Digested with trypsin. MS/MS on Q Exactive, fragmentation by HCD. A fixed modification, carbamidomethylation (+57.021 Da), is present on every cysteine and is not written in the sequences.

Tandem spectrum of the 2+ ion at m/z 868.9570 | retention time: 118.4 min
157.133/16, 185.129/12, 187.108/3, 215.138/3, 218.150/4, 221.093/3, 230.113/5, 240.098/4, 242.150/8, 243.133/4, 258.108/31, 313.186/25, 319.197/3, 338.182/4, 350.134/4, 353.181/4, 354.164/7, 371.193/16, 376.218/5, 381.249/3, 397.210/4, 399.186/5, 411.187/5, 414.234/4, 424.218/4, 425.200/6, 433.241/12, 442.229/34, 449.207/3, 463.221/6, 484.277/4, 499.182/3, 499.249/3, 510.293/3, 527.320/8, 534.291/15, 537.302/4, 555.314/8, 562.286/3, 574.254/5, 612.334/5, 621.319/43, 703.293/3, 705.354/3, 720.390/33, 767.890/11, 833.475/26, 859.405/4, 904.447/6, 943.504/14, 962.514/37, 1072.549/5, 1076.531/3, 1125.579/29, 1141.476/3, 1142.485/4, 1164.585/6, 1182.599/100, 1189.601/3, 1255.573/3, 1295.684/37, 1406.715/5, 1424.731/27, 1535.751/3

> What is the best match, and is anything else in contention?
ALQELGYEIVSTGGTAK (confidence 99%)

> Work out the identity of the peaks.
157.133 a2+; 185.129 b2+; 187.108 int. VS; 215.138 int. EL-CO; 218.150 y2+; 221.093 int. GY; 230.113 int. GTA; 240.098 int. QE-H2O; 242.150 int. LQ; 243.133 int. EL; 258.108 int. QE; 313.186 b3+; 319.197 y3+; 350.134 int. GYE; 353.181 int. LQE-H2O; 371.193 int. LQE; 376.218 y4+; 414.234 a4+; 424.218 b4-H2O+; 425.200 b4-NH3+; 433.241 y5+; 442.229 b4+; 463.221 int. ELGY; 484.277 int. LQEL; 527.320 a5+; 534.291 y6+; 537.302 b5-H2O+; 555.314 b5+; 612.334 b6+; 621.319 y7+; 720.390 y8+; 767.890 y15-H2O++; 833.475 y9+; 904.447 b8+; 962.514 y10+; 1125.579 y11+; 1164.585 y12-H2O+; 1182.599 y12+; 1295.684 y13+; 1406.715 y14-H2O+; 1424.731 y14+; 1535.751 y15-NH3+

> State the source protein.
Bifunctional purine biosynthesis protein PurH (purH, O67775), residues 19 to 35.